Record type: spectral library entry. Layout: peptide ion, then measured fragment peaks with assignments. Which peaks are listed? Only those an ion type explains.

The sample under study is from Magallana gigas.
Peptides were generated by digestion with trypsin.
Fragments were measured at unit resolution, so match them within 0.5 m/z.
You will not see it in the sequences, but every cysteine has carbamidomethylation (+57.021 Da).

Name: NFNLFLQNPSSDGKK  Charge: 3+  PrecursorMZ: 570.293
234.1	8	a2
262.2	9	b2
376.2	3	b3
489.2	4	b4
537.4	7	y10++
544.9	2	b9++
610.9	21	y11++
667.5	16	y12++
718.4	2	y7
724.5	100	y13++
732.4	2	b6-NH3
798.0	8	y14++
How sure: 99%

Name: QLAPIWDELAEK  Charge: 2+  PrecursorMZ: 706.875
242.2	2	b2
296.2	1	b3-NH3
313.3	4	b3
460.3	1	y4
506.4	4	b5-NH3
550.9	29	y9++
586.5	7	y10++
589.4	3	y5
692.4	4	b6-NH3
693.4	1	b6-NH3 13C
698.1	100	p-H2O++
890.5	12	y7
891.4	4	y7 13C
1049.6	1	b9-NH3
1100.6	17	y9
1101.6	8	y9 13C
1171.6	4	y10
1172.7	3	y10 13C
How sure: 99%

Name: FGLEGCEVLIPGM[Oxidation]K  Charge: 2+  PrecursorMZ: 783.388
430.2	3	y4-H2O
447.3	3	b4
448.3	100	y4
449.3	14	y4 13C
561.3	13	y5
562.3	4	y5 13C
664.3	2	b6
674.4	10	y6
675.4	3	y6 13C
774.6	13	p-H2O++
874.4	3	b8-H2O
892.3	7	b8
893.4	3	b8 13C
902.5	4	y8
987.5	3	b9-H2O
1005.4	18	b9
1006.5	9	b9 13C
1062.6	4	y9
1090.5	5	a10
1100.5	11	b10-H2O
1118.5	94	b10
1119.5	53	y10
1120.5	5	y10 13C
1248.7	3	y11
How sure: 98%

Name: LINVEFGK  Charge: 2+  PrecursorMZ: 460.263
199.2	24	a2
227.2	18	b2
341.3	6	b3
351.3	3	y3
403.7	6	y7++
440.2	5	b4
451.3	14	p-H2O++
480.3	7	y4
569.3	3	b5
579.3	7	y5
693.3	100	y6
694.3	21	y6 13C
806.4	3	y7
How sure: 90%

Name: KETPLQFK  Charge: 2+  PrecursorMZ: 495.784
240.2	5	b2-H2O
258.2	4	b2
294.3	6	y2
486.5	100	p-H2O++
632.4	18	y5
633.4	8	y5 13C
679.3	5	b6-H2O
697.4	12	b6
715.4	4	y6-H2O
733.4	31	y6
734.4	11	y6 13C
844.4	10	b7
862.5	35	y7
863.4	18	y7 13C
How sure: 99%

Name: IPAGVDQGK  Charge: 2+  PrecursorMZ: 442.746
183.2	3	a2
211.2	4	b2
282.3	2	b3
315.3	2	y3-NH3
332.3	6	y3
386.4	100	y8++
553.3	7	b6
554.3	2	b6 13C
603.3	6	y6
604.4	2	y6 13C
674.4	15	y7
675.4	5	y7 13C
771.4	8	y8
772.5	2	y8 13C
How sure: 99%